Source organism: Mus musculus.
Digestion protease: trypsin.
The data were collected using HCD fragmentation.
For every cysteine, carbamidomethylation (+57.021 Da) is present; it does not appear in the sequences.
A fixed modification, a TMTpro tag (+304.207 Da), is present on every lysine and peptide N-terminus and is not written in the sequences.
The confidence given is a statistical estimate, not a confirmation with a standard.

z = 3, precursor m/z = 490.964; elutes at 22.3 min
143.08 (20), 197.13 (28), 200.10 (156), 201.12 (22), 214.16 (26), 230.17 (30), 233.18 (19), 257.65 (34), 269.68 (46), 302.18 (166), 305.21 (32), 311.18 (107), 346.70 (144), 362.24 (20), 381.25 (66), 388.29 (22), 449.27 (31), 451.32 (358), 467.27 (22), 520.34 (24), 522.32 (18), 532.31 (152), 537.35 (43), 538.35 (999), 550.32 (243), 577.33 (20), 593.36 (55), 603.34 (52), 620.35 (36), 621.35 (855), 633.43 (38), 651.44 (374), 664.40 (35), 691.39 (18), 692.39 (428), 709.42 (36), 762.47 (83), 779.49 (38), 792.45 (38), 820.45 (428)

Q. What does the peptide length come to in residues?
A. Residue count: 9.

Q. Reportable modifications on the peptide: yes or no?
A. No.

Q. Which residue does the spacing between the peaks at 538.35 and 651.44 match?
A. Measured gap 113.09 versus residue mass 113.08: a match to leucine or isoleucine (L/I).

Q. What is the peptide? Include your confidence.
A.
1. GSTAAQLSK, probability 99%

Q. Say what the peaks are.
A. 143.08 [AA internal]; 200.10 [AQ internal]; 201.12 [LS internal]; 269.68 [y2++]; 305.21 [intact tag]; 362.24 [b1+]; 381.25 [y4-H2O++]; 449.27 [b2+]; 451.32 [y1+]; 520.34 [y2-H2O+]; 522.32 [a3+]; 532.31 [b3-H2O+]; 538.35 [y2+]; 550.32 [b3+]; 593.36 [a4+]; 603.34 [b4-H2O+]; 621.35 [b4+]; 633.43 [y3-H2O+]; 651.44 [y3+]; 664.40 [a5+]; 692.39 [b5+]; 762.47 [y4-NH3+]; 779.49 [y4+]; 792.45 [a6+]; 820.45 [b6+]

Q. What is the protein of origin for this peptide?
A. Leukocyte elastase inhibitor A (Serpinb1a, Q9D154), residues 48 to 56 (other genes whose proteins hold it: 2).

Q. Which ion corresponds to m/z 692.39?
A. The annotation at m/z 692.39 is b5+, which stands for the first 5 residues (GSTAA), charge 1+.

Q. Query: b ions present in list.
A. b1, b2, b3, b4, b5 and b6.

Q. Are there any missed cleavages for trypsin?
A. None were missed.